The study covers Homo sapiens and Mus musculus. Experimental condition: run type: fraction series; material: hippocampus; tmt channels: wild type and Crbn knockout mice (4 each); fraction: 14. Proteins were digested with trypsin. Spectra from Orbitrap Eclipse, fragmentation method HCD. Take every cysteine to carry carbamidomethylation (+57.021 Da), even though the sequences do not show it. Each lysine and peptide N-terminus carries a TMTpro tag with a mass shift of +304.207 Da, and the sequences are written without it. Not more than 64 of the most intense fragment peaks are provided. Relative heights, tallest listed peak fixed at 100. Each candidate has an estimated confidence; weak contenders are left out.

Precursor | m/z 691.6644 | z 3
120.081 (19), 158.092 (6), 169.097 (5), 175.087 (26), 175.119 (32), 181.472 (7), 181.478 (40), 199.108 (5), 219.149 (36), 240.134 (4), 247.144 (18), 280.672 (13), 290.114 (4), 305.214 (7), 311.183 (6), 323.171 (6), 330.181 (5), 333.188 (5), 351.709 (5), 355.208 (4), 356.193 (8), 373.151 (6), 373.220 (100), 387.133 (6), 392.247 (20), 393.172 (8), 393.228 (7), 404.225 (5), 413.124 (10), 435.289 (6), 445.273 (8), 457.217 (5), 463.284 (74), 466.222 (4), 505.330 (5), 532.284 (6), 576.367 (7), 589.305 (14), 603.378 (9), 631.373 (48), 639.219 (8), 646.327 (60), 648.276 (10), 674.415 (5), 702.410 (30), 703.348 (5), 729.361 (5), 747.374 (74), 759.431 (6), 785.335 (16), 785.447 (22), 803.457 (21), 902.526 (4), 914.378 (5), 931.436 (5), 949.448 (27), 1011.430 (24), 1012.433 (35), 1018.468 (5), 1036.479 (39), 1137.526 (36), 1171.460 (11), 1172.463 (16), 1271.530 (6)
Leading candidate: SAPAATVCPEHCDPTR
ID confidence: almost certain, 99%
Formula: C79[13C]7H138N24[15N]2O29S2
Calculated mass: 2071.9740 Da
Precursor mass error: -1.3 ppm
Backbone bonds with an ion: 12 of 15
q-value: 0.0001
Protein: Serine protease HTRA1 (Htra1, Q9R118)
Residues the ladder does not order: P3-A4, C12-D13, P14-T15
Interpreted peaks:
175.119 → y1
373.220 → y3
648.276 → y5
785.335 → y6
393.172 → y6 2+
914.378 → y7
1011.430 → y8
1171.460 → y9
392.247 → b1
463.284 → b2
631.373 → b4
702.410 → b5
803.457 → b6
902.526 → b7
158.092 → y1-NH3
355.208 → y3-H2O
356.193 → y3-NH3
445.273 → b2-H2O
785.447 → b6-H2O
435.289 → a2
603.378 → a4
674.415 → a5
169.097 → internal AP
199.108 → internal PT
240.134 → internal APA
387.133 → internal CPE
413.124 → internal HCD
639.219 → internal PEHCD
305.214 → whole tag